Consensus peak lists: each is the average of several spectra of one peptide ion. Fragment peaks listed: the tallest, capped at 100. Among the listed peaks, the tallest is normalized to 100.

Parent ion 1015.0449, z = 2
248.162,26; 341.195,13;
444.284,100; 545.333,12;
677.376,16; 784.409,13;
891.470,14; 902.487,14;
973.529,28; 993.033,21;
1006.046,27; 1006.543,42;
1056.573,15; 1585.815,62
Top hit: SPRPAPAPQAPAQNTTPVTK (90%)
Mods: none
Elemental formula: C88H145N27O28
Calculated monoisotopic mass: 2028.0752 Da
Intensity explained: 95%
Order not shown by the fragments: S1-R3, P4-A7, P8-Q9, P11-T15, P17-V18, T19-K20
What each peak is:
* 248.16 = y2
* 341.20 = b3
* 444.28 = y4
* 545.33 = y5
* 677.38 = b7
* 784.41 = b16-H2O++
* 891.47 = b18++
* 902.49 = b9
* 973.53 = b10
* 1006.05 = precursor-H2O++
* 1006.54 = precursor-NH3++
* 1056.57 = y10
* 1585.82 = b16

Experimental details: The sample under study is from Escherichia coli. Method used for fragmentation: HCD.